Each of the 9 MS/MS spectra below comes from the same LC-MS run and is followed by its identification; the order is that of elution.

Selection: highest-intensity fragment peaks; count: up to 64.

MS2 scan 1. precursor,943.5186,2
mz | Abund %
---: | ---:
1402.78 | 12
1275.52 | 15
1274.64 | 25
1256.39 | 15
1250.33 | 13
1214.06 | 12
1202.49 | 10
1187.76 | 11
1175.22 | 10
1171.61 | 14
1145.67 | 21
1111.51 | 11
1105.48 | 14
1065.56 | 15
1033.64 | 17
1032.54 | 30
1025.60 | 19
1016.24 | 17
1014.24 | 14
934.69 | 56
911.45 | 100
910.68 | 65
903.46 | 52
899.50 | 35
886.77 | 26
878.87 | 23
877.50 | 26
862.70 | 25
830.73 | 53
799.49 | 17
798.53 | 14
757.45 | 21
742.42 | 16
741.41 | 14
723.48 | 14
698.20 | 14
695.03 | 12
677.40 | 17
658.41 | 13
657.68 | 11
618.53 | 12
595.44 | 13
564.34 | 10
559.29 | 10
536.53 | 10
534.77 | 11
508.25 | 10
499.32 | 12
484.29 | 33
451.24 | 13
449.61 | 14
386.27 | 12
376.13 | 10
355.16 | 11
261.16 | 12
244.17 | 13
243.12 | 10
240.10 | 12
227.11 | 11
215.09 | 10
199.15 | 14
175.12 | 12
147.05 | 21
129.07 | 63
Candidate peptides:
1. LLKEKELEPELQCSVK - 99%
Peak assignments: [(147.05, "y1"), (564.34, "y5"), (677.40, "y6"), (903.46, "y8"), (1032.54, "y9"), (1145.67, "y10"), (1274.64, "y11"), (1402.78, "y12"), (830.73, "y14^2"), (227.11, "b2"), (355.16, "b3"), (484.29, "b4"), (741.41, "b6"), (129.07, "y1-H2O"), (595.44, "b5-NH3"), (723.48, "b6-H2O"), (199.15, "a2"), (934.69, "prec-H2O^2"), (1033.64, "y9 M+1"), (1275.52, "y11 M+1")]

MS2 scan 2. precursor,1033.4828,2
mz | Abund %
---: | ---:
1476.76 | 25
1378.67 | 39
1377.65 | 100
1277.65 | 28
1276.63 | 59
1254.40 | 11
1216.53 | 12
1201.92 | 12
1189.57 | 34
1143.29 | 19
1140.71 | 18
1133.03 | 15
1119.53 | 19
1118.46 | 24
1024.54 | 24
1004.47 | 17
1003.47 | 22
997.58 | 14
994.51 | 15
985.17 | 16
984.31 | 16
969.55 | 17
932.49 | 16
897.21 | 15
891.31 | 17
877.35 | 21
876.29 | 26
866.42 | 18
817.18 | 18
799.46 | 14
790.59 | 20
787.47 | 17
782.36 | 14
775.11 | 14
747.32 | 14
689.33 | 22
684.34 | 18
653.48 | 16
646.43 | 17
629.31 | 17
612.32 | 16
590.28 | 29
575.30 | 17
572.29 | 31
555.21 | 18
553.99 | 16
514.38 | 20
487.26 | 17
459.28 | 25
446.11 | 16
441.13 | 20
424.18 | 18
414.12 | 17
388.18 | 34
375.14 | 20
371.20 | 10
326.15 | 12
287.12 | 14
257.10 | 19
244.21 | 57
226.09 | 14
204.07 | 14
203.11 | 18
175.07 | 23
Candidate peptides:
1. TTGQAMVTSANQETAEAMPK - 99%
Peak assignments: [(244.21, "y2"), (375.14, "y3"), (446.11, "y4"), (575.30, "y5"), (646.43, "y6"), (747.32, "y7"), (876.29, "y8"), (1004.47, "y9"), (1118.46, "y10"), (1189.57, "y11"), (1276.63, "y12"), (1377.65, "y13"), (1476.76, "y14"), (932.49, "y18^2"), (203.11, "b2"), (388.18, "b4"), (459.28, "b5"), (590.28, "b6"), (689.33, "b7"), (226.09, "y2-H2O"), (629.31, "y6-NH3"), (371.20, "b4-NH3"), (441.13, "b5-H2O"), (572.29, "b6-H2O"), (175.07, "a2"), (1024.54, "prec-H2O^2"), (1119.53, "y10 M+1"), (1277.65, "y12 M+1"), (1378.67, "y13 M+1")]

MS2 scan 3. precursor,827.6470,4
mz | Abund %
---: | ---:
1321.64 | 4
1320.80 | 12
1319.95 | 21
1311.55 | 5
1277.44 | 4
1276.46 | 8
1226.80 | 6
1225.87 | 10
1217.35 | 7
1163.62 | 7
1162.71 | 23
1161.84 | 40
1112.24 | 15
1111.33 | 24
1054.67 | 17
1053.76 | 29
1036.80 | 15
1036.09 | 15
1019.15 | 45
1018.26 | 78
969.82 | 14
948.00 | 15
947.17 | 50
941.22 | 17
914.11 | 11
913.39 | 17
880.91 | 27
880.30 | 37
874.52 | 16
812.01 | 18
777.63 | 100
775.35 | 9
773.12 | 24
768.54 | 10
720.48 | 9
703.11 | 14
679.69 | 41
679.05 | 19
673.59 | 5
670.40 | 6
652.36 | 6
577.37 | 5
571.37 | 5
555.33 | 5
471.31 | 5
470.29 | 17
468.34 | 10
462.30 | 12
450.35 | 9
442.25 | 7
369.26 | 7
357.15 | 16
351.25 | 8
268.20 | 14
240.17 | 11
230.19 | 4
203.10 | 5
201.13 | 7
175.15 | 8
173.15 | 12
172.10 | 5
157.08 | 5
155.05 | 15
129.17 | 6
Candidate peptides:
1. SDPGITVSTQTDAPGLTVKKEESMEEDMGVR - 99%
Peak assignments: [(175.15, "y1"), (462.30, "y4"), (577.37, "y5"), (1311.55, "y11"), (720.48, "y12^2"), (941.22, "y16^2"), (969.82, "y17^2"), (1018.26, "y18^2"), (679.05, "y18^3"), (1053.76, "y19^2"), (703.11, "y19^3"), (1111.33, "y20^2"), (1161.84, "y21^2"), (1225.87, "y22^2"), (1276.46, "y23^2"), (1319.95, "y24^2"), (880.30, "y24^3"), (913.39, "y25^3"), (947.17, "y26^3"), (1036.09, "y29^3"), (203.10, "b2"), (357.15, "b4"), (470.29, "b5"), (571.37, "b6"), (670.40, "b7"), (157.08, "y1-H2O"), (652.36, "b7-H2O"), (442.25, "a5"), (471.31, "b5 M+1")]

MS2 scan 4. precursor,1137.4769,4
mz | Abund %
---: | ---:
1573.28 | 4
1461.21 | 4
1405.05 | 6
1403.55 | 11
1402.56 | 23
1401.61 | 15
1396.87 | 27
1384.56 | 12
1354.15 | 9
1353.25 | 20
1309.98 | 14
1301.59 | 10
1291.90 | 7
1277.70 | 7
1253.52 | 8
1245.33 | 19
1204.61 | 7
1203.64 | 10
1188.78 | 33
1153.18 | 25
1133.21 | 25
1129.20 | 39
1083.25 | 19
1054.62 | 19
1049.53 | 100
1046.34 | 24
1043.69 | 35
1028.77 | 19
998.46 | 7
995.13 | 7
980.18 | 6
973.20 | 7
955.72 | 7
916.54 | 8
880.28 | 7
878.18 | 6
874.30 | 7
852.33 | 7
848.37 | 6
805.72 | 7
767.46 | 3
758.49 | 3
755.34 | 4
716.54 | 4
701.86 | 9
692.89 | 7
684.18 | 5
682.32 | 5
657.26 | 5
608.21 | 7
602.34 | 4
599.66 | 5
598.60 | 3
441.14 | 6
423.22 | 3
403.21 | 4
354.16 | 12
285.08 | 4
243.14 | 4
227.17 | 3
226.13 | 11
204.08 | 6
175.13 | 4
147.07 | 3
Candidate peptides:
1. SM[Oxidation]ANEANHEETATPQQSSELASMEMNESSRWTEEEMETAK - 90%
Peak assignments: [(147.07, "y1"), (1253.52, "y10"), (1153.18, "y19^2"), (1188.78, "y20^2"), (1245.33, "y21^2"), (1353.25, "y23^2"), (1396.87, "y24^2"), (1573.28, "y27^2"), (1083.25, "y28^3"), (1129.20, "b10"), (1301.59, "b12"), (1402.56, "b13"), (701.86, "b13^2"), (403.21, "b4-NH3"), (602.34, "b6-H2O"), (1384.56, "b13-H2O"), (1049.53, "y27^3 or y9-H2O"), (1309.98, "y22^2 or y34^3"), (1133.21, "prec-H2O^4"), (1403.55, "b13 M+1")]

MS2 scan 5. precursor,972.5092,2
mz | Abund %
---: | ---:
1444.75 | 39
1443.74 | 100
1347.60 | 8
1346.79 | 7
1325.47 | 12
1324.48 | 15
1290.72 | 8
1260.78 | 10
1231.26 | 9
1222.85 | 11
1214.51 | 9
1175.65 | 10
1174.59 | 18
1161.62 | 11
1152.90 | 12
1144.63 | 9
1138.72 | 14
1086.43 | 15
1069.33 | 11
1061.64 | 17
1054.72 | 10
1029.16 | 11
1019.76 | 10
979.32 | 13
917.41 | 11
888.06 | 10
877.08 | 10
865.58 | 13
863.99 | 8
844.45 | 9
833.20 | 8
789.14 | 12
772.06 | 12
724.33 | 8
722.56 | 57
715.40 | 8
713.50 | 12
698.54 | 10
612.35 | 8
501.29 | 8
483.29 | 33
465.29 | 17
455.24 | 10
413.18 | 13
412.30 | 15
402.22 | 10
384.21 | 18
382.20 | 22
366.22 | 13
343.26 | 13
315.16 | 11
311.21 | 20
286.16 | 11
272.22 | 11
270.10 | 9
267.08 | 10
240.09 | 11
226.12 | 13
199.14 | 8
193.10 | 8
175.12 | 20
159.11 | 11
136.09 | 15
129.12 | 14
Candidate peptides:
1. AAATSVPGDLSGTETNLLAR - 90%
Peak assignments: [(175.12, "y1"), (917.41, "y8"), (1061.64, "y10"), (1174.59, "y11"), (1346.79, "y13"), (1443.74, "y14"), (722.56, "y14^2"), (772.06, "y15^2"), (315.16, "b4"), (402.22, "b5"), (501.29, "b6"), (455.24, "y4-NH3"), (384.21, "b5-H2O"), (483.29, "b6-H2O"), (865.58, "b10-H2O"), (1175.65, "y11 M+1"), (1444.75, "y14 M+1")]

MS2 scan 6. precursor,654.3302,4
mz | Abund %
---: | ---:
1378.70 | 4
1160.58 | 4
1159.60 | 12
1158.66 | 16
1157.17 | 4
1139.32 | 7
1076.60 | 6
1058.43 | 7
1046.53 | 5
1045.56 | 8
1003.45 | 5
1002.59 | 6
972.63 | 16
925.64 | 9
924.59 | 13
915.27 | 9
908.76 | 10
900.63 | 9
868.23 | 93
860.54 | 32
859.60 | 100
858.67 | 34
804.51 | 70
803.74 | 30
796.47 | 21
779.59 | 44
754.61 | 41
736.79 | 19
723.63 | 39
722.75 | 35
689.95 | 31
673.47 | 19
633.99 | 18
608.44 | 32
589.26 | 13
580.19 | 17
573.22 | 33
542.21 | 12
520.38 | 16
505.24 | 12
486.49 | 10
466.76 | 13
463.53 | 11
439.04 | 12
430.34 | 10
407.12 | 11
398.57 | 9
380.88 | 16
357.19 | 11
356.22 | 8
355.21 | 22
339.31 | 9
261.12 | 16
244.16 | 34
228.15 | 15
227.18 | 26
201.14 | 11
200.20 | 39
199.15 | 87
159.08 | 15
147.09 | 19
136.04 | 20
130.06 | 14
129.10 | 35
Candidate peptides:
1. NIHDQSM[Oxidation]TNINDGLLKGIEMLNK - 98%
Peak assignments: [(147.09, "y1"), (261.12, "y2"), (505.24, "y4"), (804.51, "y7"), (466.76, "y8^2"), (1045.56, "y9"), (1158.66, "y10"), (722.75, "y13^2"), (779.59, "y14^2"), (796.47, "y21^3"), (129.10, "y1-H2O"), (357.19, "y3-NH3"), (633.99, "b11-H2O^2"), (520.38, "y14^3 or b9-H2O^2"), (580.19, "y10^2 or a5"), (608.44, "y11^2 or b5"), (1159.60, "y10 M+1")]

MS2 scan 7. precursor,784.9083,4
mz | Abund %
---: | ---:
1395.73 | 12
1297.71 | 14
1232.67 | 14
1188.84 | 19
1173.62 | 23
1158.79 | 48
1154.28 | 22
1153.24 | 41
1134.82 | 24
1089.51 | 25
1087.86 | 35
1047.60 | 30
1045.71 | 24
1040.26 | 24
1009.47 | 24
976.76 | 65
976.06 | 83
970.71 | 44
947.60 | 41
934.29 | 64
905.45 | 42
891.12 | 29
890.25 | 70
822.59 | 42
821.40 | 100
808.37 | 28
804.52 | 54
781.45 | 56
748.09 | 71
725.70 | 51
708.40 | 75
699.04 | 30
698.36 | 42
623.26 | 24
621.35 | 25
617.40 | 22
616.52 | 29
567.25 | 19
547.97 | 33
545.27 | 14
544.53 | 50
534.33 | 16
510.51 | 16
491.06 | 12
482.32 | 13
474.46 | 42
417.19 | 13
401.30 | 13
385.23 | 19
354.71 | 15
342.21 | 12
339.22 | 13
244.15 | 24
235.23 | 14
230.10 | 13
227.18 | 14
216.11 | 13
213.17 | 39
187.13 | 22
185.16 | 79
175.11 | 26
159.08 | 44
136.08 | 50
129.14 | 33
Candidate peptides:
1. RVEPPELPEDLKHWISYNETSSQLLR - 90%
Peak assignments: [(175.11, "y1"), (401.30, "y3"), (616.52, "y5"), (804.52, "y7"), (1297.71, "y11"), (621.35, "y15^3"), (1158.79, "y19^2"), (385.23, "b3"), (482.32, "b4"), (708.40, "b6"), (354.71, "b6^2"), (821.40, "b7"), (129.14, "a1"), (1045.71, "y17^2 or b17^2"), (1047.60, "y9 or b9"), (136.08, "Imm-Y"), (159.08, "Imm-W"), (822.59, "b7 M+1")]

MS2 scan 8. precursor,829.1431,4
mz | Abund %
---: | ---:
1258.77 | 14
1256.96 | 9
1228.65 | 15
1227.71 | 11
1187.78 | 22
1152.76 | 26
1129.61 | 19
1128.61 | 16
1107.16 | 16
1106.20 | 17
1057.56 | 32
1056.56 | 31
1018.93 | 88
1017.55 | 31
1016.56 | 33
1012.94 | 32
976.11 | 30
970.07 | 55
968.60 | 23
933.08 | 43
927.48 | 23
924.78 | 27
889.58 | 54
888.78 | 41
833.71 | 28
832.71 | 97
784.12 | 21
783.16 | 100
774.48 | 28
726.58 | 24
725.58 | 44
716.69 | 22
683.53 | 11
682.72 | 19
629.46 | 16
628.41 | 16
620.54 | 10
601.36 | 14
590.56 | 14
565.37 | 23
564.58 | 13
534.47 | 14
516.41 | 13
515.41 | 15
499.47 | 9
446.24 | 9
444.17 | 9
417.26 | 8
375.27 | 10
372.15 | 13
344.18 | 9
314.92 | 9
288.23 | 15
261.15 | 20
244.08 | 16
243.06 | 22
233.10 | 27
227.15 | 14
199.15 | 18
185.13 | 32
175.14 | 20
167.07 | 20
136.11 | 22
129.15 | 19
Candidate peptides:
1. EMEQNNGHYFDTAIVNSDLDKAYQELLR - 99%
Peak assignments: [(175.14, "y1"), (288.23, "y2"), (783.16, "y13^2"), (832.71, "y14^2"), (888.78, "y15^2"), (924.78, "y16^2"), (1106.20, "y19^2"), (1187.78, "y20^2"), (1018.93, "y26^3"), (261.15, "b2"), (976.11, "b17^2"), (243.06, "b2-H2O"), (372.15, "b3-H2O"), (233.10, "a2"), (136.11, "Imm-Y")]

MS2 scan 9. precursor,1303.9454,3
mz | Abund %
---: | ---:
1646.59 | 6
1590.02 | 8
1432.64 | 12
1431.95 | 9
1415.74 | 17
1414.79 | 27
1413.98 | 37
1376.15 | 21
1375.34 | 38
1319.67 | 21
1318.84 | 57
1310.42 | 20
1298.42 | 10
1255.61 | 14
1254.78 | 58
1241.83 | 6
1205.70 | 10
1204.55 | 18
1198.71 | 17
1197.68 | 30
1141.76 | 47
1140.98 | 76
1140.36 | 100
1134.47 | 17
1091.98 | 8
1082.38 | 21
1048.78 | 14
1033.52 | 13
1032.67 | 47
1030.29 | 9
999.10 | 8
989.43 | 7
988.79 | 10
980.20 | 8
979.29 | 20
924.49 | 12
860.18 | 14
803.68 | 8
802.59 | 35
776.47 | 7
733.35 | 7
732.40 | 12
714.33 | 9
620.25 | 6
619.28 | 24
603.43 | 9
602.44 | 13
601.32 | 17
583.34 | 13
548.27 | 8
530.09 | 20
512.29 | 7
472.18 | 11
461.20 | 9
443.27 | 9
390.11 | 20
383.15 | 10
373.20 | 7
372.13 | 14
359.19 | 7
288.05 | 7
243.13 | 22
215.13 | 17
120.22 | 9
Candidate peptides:
1. ELFASALSNDLLQNCQVSEEDGRGEPAMESSQIVSR - 99%
Peak assignments: [(776.47, "y7"), (1204.55, "y11"), (802.59, "y15^2"), (860.18, "y16^2"), (988.79, "y18^2"), (1032.67, "y19^2"), (1082.38, "y20^2"), (1197.68, "y22^2"), (1254.78, "y23^2"), (1318.84, "y24^2"), (1375.34, "y25^2"), (1431.95, "y26^2"), (1590.02, "y29^2"), (243.13, "b2"), (390.11, "b3"), (461.20, "b4"), (548.27, "b5"), (619.28, "b6"), (732.40, "b7"), (372.13, "b3-H2O"), (443.27, "b4-H2O"), (530.09, "b5-H2O"), (601.32, "b6-H2O"), (714.33, "b7-H2O"), (215.13, "a2"), (120.22, "Imm-F"), (620.25, "b6 M+1"), (733.35, "b7 M+1"), (1205.70, "y11 M+1")]

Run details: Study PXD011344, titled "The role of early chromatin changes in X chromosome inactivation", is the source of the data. Species sampled: Mus musculus. Experimental condition: strain: TX1072 female embryonic stem cell line or derived clone; material: embryonic stem cell nuclear extract; extract: anti-FLAG immunoprecipitation, on-bead digest. The peptides come from proteins digested with trypsin. MS/MS on Orbitrap Fusion, fragmentation by HCD. Fragment tolerance: 0.5 m/z.